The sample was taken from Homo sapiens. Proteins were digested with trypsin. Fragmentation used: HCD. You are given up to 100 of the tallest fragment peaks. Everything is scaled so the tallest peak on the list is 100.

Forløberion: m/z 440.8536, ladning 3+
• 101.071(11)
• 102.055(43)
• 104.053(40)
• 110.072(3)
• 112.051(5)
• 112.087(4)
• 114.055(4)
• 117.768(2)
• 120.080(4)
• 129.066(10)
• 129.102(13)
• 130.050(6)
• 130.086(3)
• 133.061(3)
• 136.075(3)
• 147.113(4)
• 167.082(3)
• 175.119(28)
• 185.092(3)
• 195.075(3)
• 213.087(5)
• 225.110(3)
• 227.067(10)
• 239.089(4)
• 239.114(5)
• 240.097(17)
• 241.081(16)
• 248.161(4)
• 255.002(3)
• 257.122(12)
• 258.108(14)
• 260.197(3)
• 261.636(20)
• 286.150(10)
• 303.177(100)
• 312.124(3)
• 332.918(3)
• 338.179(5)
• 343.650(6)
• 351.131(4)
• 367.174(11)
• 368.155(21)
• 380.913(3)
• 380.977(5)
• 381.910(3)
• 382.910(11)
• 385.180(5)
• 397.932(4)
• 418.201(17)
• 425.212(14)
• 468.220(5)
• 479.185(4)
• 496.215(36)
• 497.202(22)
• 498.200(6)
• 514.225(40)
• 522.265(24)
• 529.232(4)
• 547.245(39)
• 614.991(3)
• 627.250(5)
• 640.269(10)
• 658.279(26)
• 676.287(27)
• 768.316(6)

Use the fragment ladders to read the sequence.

Given a precursor m/z of 440.8536 and a charge of 3+, the neutral mass equals 1319.539 Da.

With water plus a proton (19.018) as the starting point, the y ladder from the C-terminus reads:
y1 175.119: +156.101 = R
y2 303.177: +128.058 = Q
y3 418.201: +115.024 = D
y4 547.245: +129.044 = E
y5 676.287: +129.042 = E
MH+ - last y ion: 644.26 = an open gap

b series, reading in from the N-terminus, initial value a proton (1.007):
b2 257.122: +256.115 = a gap consistent with Q + Q
b3 385.180: +128.058 = Q
b4 514.225: +129.045 = E

Joining the ladders at b 514.225 and y 676.287: 131.04 = M

Together the steps give {256.115}QEMEEDQR, with each open stretch written as its mass.

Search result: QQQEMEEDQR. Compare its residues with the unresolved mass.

256.115: QQ, 256.117 by calculation
The whole peptide comes to 1319.541 Da, against 1319.539 measured.

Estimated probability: 99%
Matched peaks:
ion	m/z
a1+	101.071
imm. E	102.055
imm. M	104.053
imm. R-NH3	112.087
y1+	175.119
b2-H2O+	239.114
b2-NH3+	240.097
b2+	257.122
QE internal	258.108
y2-NH3+	286.150
y2+	303.177
b3-H2O+	367.174
b3-NH3+	368.155
b3+	385.180
y3+	418.201
b4-H2O+	496.215
b4-NH3+	497.202
b4+	514.225
y4-H2O+	529.232
y4+	547.245
b5-H2O+	627.250
y5-H2O+	658.279
y5+	676.287